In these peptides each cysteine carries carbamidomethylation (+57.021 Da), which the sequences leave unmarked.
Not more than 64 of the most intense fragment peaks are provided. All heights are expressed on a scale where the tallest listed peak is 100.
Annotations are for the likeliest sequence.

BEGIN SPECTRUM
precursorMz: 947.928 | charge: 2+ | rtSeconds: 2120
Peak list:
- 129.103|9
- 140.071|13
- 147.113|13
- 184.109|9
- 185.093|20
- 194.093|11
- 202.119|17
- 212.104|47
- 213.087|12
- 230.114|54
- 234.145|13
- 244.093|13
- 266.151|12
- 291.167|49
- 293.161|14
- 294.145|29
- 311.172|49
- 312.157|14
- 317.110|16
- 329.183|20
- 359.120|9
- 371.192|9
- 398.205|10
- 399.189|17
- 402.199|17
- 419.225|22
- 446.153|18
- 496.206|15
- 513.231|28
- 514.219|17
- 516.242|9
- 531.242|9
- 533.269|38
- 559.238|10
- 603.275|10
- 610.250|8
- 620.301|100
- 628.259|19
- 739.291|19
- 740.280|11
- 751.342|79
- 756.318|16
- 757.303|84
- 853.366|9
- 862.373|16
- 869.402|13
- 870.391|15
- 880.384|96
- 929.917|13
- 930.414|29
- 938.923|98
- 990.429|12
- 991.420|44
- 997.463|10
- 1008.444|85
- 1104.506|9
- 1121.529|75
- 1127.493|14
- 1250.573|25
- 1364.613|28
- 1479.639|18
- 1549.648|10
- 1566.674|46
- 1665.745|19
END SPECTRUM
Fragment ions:
- y1 +K, 147.113
- y2 +S, 234.145
- y3 +G, 291.167
- y4 +Q, 419.225
- y5 +N, 533.269
- y6 +S, 620.301
- y7 +M, 751.342
- y8 +E, 880.384
- y9 +Q, 1008.444
- y10 +L, 1121.529
- y11 +E, 1250.573
- y12 +N, 1364.613
- y13 +D, 1479.639
- y14 +S, 1566.674
- y15 +V, 1665.745
- b2 +QT, 230.114
- b3 +V, 329.183
- b5 +SD, 531.242
- y1-H2O, 129.103
- y4-NH3, 402.199
- y5-NH3, 516.242
- y6-NH3, 603.275
- y8-H2O, 862.373
- y9-H2O, 990.429
- y9-NH3, 991.420
- y10-NH3, 1104.506
- y14-NH3, 1549.648
- b2-H2O, 212.104
- b2-NH3, 213.087
- b3-H2O, 311.172
- b3-NH3, 312.157
- b4-H2O, 398.205
- b4-NH3, 399.189
- b5-H2O, 513.231
- b5-NH3, 514.219
- b6-NH3, 628.259
- b7-H2O, 756.318
- b7-NH3, 757.303
- b8-H2O, 869.402
- b8-NH3, 870.391
- b9-H2O, 997.463
- b10-NH3, 1127.493
- a2, 202.119
- precursor-H2O++, 938.923
- internal NE, 244.093
- internal SDN, 317.110
- internal DNE, 359.120
- internal ELQ, 371.192
- internal SDNE, 446.153
Likeliest peptide: QTVSDNELQEMSNQGSK
Match probability: 99%
PTMs: none | Intensity explained: 87% | Protein: Clusterin (CLU, P10909) | Position in protein: 24-40 | Species: Homo sapiens | Neutral mass: 1893.841 Da | Order taken from the database: Q1-T2

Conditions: Source organism: Homo sapiens. Method used for fragmentation: HCD.